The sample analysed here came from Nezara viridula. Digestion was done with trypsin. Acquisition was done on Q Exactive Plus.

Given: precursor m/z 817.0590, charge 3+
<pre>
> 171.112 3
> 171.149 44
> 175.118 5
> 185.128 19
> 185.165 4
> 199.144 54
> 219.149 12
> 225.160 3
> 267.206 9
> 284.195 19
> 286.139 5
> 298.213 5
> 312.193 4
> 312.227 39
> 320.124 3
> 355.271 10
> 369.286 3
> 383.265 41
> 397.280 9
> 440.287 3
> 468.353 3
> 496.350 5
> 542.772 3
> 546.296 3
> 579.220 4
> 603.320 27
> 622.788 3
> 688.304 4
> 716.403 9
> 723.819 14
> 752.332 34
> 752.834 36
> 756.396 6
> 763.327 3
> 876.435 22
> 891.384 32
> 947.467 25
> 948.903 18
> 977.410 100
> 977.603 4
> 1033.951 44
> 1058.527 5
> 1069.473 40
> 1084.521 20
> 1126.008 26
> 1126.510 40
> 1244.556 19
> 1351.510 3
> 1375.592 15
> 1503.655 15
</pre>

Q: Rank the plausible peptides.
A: VVIALGDFMGAMC(+57.02)HAC(+57.02)IGGTNVR - high, 99%

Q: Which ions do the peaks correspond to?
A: 171.112 is int(LG) | 171.149 is a2+ | 175.118 is y1+ | 185.128 is int(IA) | 199.144 is b2+ | 284.195 is int(VIA) | 286.139 is int(LGD) | 298.213 is int(IAL) | 312.227 is b3+ | 320.124 is int(GDF) | 355.271 is a4+ | 383.265 is b4+ | 397.280 is int(VIAL) | 468.353 is a5+ | 496.350 is b5+ | 542.772 is y10++ | 546.296 is y5+ | 603.320 is y6+ | 622.788 is y11++ | 688.304 is y12++ | 716.403 is y7+ | 723.819 is y13++ | 752.332 is y14++ | 752.834 is y14++ M+1 | 876.435 is y8+ | 891.384 is y16++ | 947.467 is y9+ | 948.903 is y17++ | 977.410 is y18++ | 1033.951 is y19++ | 1069.473 is y20++ | 1084.521 is y10+ | 1126.008 is y21++ | 1126.510 is y21++ M+1 | 1244.556 is y11+ | 1375.592 is y12+ | 1503.655 is y14+

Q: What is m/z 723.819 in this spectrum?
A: That peak, m/z 723.819, is y13++: the last 13 residues (AMCHACIGGTNVR), charge 2+.

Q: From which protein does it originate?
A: Eukaryotic initiation factor 4A (NEZAVI_LOCUS6332, A0A9P0H688), residues 136 to 158.

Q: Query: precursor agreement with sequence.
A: The theoretical value, m/z 817.0584, yields a relative error of +0.7 ppm.

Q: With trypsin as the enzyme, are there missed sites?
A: Zero.